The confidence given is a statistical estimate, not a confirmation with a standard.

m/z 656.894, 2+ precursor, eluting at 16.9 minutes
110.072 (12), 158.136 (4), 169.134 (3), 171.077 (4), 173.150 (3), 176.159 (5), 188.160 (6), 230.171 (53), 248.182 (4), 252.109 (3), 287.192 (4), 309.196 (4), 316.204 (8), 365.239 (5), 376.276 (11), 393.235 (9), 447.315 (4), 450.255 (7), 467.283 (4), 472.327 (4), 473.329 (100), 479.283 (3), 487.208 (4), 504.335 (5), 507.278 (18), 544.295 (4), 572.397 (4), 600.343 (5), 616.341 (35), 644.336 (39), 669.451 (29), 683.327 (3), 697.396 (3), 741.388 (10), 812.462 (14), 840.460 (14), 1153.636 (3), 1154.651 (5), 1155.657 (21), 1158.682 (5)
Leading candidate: [+229.1629]-YGGHPVPK[+229.1629] 0.99
Formula: C56[13C]8H99N13[15N]2O14
Monoisotopic mass: 1311.7705 Da
Explained intensity: 76%
Backbone bonds with an ion: 7 of 7
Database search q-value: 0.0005
Protein match: Filamin-C (FLNC, Q14315)
Location: 1230-1237
Neutral mass: 1311.773 Da
Order not shown by the fragments: none
Matched peaks:
110.072 12 immonium H
158.136 4 unassigned
169.134 3 unassigned
171.077 4 unassigned
173.150 3 unassigned
176.159 5 unassigned
188.160 6 unassigned
230.171 53 tag ion
248.182 4 unassigned
252.109 3 int(GGH)
287.192 4 unassigned
309.196 4 unassigned
316.204 8 unassigned
365.239 5 a1
376.276 11 y1
393.235 9 b1
447.315 4 unassigned
450.255 7 b2
467.283 4 unassigned
472.327 4 unassigned
473.329 100 y2
479.283 3 a3
487.208 4 unassigned
504.335 5 unassigned
507.278 18 b3
544.295 4 unassigned
572.397 4 y3
600.343 5 unassigned
616.341 35 a4
644.336 39 b4
669.451 29 y4
683.327 3 unassigned
697.396 3 unassigned
741.388 10 b5
812.462 14 a6
840.460 14 b6
1153.636 3 unassigned
1154.651 5 unassigned
1155.657 21 unassigned
1158.682 5 unassigned

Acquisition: Origin (species): Homo sapiens. Conditions of this sample: run type: fraction series; material: synovial tissue; mixed groups: rheumatoid arthritis pools and osteoarthritis pools; extract: high pH reversed-phase peptide fraction. The proteins had been digested by trypsin. Fragmentation by HCD; spectra measured on Q Exactive.